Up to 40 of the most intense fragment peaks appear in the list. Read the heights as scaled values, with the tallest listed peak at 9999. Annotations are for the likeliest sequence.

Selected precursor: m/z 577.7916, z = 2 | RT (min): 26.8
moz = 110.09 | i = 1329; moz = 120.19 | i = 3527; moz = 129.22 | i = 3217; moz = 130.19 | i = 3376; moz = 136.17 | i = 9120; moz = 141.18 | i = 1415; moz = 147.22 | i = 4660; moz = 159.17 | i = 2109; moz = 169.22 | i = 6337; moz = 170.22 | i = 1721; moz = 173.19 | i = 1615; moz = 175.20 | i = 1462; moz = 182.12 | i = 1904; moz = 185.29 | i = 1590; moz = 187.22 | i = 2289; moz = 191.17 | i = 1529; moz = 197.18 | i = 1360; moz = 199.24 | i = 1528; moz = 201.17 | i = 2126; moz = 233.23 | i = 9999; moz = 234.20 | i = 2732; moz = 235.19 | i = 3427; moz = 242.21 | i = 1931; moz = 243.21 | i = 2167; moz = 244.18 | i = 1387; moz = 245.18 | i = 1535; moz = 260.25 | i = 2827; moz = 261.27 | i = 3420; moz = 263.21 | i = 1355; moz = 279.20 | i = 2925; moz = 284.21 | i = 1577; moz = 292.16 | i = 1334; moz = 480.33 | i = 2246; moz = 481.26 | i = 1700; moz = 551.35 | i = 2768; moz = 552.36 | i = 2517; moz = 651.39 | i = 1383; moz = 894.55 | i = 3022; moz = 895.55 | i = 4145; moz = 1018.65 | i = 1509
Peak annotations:
147.22 → y1 +K
260.25 → y2 +L
480.33 → y4 +GY
551.35 → y5 +A
894.55 → y8 +DEV
261.27 → b2 +M[+15.9949]L
895.55 → b8
129.22 → y1-H2O
130.19 → y1-NH3
242.21 → y2-H2O
120.19 → a1
233.23 → a2
243.21 → b2-H2O or y2-NH3
136.17 → imm(Y)
Top hit: M[+15.9949]LDEVAGYLK [near certain, 99%]
Mods: oxidation on M1
Calculated monoisotopic mass: 1153.5689 Da
Mass error: -0.2 ppm
Cleavages seen: 5 of 9
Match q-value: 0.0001
Measured neutral mass: 1153.569 Da
Order not shown by the fragments: M1-L2, D3-V5, G7-Y8

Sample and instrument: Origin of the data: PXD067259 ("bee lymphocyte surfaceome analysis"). Organism of origin: Apis mellifera. Experimental condition: material: hemocytes; extract: cell-surface tryptic shaving peptides. Digestion of the proteins employed trypsin. Fragment spectra were generated by HCD and measured on Orbitrap Exploris 240. Fragments were measured at unit resolution, so match them within 0.5 m/z.